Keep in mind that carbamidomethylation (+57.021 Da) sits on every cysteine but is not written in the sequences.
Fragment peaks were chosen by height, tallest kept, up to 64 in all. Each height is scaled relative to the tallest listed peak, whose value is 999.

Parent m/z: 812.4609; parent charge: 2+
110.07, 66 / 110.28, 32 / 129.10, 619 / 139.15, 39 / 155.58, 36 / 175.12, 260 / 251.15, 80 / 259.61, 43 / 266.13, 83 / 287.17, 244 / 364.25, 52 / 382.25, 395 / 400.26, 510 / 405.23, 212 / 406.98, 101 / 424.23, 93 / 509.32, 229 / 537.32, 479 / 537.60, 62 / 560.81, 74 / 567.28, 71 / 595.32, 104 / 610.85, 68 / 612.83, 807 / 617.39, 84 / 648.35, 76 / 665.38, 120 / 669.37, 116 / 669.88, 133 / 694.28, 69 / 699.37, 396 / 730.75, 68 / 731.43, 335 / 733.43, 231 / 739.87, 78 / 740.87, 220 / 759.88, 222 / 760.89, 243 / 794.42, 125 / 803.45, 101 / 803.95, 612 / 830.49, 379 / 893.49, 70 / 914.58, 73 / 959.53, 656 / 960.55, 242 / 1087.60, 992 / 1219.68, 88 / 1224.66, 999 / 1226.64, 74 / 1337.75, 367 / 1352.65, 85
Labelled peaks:
175.12,y1
405.23,y3
617.39,y5
731.43,y6
830.49,y7
959.53,y8
1087.60,y9
1224.66,y10
612.83,y10(2+)
1337.75,y11
669.37,y11(2+)
733.43,y12(2+)
287.17,b3
400.26,b4
537.32,b5
665.38,b6
794.42,b7
893.49,b8
560.81,b10(2+)
1219.68,b11
382.25,b4-18
648.35,b6-17
509.32,a5
803.45,parent-18(2+)
803.95,parent-17(2+)
251.15,internal LH
266.13,internal HQ
110.07,imm H
Assignment: TGKLHQEVNLVVMR
Match probability: 99%
Lower-ranked matches: nothing close
Mods: none
Elemental formula: C70H122N22O20S
Monoisotopic mass: 1622.8926 Da
Share of listed intensity explained: 73%
Cleavages seen: 11 of 13
Protein: T-cell surface glycoprotein CD4 (CD4, P01730)
Taxon: Homo sapiens
Order taken from the database: T1-G2, V12-M13

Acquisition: Taxon: Homo sapiens. The digest was prepared with trypsin. Ion dissociation was performed by HCD.